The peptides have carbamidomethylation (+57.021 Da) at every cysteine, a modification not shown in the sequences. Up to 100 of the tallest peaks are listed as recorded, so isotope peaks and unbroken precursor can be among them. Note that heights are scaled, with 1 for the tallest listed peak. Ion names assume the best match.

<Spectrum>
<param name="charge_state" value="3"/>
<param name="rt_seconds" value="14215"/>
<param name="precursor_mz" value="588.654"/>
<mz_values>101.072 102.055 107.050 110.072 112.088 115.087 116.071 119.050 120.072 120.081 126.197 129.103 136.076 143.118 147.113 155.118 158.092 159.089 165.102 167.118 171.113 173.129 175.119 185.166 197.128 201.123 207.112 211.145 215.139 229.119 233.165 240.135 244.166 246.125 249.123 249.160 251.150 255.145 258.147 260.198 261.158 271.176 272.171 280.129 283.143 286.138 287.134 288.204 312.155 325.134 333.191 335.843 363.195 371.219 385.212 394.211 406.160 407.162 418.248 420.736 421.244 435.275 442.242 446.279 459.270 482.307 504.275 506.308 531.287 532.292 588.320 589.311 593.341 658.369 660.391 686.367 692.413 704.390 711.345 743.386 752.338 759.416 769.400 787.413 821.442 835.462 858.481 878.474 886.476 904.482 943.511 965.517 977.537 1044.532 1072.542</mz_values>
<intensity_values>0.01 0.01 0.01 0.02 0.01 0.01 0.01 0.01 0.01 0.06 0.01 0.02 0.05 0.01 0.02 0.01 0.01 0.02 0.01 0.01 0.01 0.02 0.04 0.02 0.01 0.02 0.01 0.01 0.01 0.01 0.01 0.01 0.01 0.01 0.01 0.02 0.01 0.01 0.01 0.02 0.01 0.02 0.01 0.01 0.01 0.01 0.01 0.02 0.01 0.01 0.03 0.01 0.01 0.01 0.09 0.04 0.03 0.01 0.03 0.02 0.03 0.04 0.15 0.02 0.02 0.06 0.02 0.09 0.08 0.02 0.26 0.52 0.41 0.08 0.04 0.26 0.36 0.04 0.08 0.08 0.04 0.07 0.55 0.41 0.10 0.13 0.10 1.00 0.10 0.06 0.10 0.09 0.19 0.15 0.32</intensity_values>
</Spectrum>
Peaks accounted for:
y1 +R: 175.119
y2 +L: 288.204
y3 +F: 435.275
y4 +A: 506.308
y5 +S: 593.341
y6 +V: 692.413
y7 +E: 821.442
y8 +G: 878.474
y9 +V: 977.537
b3 +RID: 385.212
b4 +G: 442.242
b6 +PF: 686.367
b7 +T: 787.413
b7 2+: 394.211
b8 +V: 886.476
b9 +G: 943.511
b10 +E: 1072.542
y1-NH3: 158.092
y2-NH3: 271.176
y3-NH3: 418.248
y10-NH3 2+: 531.287
b7-H2O: 769.400
a6: 658.369
a7: 759.416
a8: 858.481
internal TV-CO: 173.129
internal TV: 201.123
internal ID: 229.119
internal FL-CO: 233.165
internal TVG-H2O: 240.135
internal FT: 249.123
internal TVG: 258.147
internal FL: 261.158
internal IDG: 286.138
immonium E: 102.055
immonium R-NH3: 112.088
immonium F: 120.081
Peptide matches:
1) RIDGPFTVGEVSAFLR (99%)
PTMs: none | Chemical formula: C80H126N22O23 | Theoretical neutral mass: 1762.9366 Da | Backbone bonds with an ion: 12 of 15 | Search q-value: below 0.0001

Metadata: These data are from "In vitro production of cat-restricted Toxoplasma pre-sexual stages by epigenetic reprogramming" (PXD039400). Species listed for the study: Homo sapiens and Toxoplasma gondii RH. Sample details: strain: RH AP2XII-1 mAID / AP2XI-2 mAID; material: infected human foreskin fibroblast cells; genotype: AP2XII-1 and AP2XI-2 conditional double knockdown (auxin-inducible degron); treatment: indole-3-acetic acid (AP2 depletion); time: 48 h; medium: DMEM with 10% fetal bovine serum. Protease used: trypsin. The instrument was Q Exactive HF.